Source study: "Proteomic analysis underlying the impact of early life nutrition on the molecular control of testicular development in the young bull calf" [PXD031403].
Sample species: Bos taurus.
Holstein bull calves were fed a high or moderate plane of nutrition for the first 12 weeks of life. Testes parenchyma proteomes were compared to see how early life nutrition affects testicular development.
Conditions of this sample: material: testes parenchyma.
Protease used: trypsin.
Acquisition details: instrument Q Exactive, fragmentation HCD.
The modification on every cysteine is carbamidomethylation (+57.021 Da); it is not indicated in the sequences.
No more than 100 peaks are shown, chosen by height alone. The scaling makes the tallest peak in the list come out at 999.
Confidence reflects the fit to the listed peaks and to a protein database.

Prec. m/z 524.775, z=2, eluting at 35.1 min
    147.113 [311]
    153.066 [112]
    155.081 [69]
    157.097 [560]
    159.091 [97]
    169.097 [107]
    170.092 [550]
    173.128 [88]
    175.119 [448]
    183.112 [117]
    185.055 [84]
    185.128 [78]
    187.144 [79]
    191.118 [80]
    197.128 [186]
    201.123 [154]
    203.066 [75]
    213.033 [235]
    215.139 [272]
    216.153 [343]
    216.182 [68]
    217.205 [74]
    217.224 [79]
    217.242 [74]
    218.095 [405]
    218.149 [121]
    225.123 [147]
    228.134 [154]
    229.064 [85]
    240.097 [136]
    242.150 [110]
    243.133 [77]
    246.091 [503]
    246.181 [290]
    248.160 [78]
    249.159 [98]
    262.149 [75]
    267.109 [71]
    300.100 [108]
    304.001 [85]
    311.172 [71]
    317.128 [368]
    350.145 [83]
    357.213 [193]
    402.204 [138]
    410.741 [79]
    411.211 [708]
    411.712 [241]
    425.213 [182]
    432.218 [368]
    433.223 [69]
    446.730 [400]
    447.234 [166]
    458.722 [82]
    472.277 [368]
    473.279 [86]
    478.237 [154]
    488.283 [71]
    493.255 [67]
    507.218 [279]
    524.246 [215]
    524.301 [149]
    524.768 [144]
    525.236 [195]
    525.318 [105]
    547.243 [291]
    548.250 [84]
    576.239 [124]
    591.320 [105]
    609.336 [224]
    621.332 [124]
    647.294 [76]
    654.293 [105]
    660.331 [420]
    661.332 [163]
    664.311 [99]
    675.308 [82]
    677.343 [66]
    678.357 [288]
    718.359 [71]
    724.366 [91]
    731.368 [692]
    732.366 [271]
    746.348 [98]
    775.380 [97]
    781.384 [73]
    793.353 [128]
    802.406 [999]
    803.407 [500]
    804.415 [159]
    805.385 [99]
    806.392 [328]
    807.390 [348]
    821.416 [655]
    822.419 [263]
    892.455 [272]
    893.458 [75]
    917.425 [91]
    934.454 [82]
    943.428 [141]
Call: GVAPDHPEVK (very high)
Modifications: none
Calculated mass: 1047.5349 Da
Cleavage: one end was not made by the enzyme
Residues the ladder does not order: G1-V2, P7-E8
Labelled peaks: 147.113 -> y1+ +K | 246.181 -> y2+ +V | 472.277 -> y4+ +PE | 609.336 -> y5+ +H | 724.366 -> y6+ +D | 821.416 -> y7+ +P | 411.211 -> y7++ | 892.455 -> y8+ +A | 446.730 -> y8++ | 157.097 -> b2+ +GV | 228.134 -> b3+ +A | 357.213 -> y3-H2O+ | 591.320 -> y5-H2O+ | 402.204 -> y7-H2O++ | 350.145 -> internal PDH | 576.239 -> internal PDHPE | 675.308 -> internal PDHPEV | 411.712 -> y7++ isotope | 447.234 -> y8++ isotope | 473.279 -> y4+ isotope | 822.419 -> y7+ isotope | 893.458 -> y8+ isotope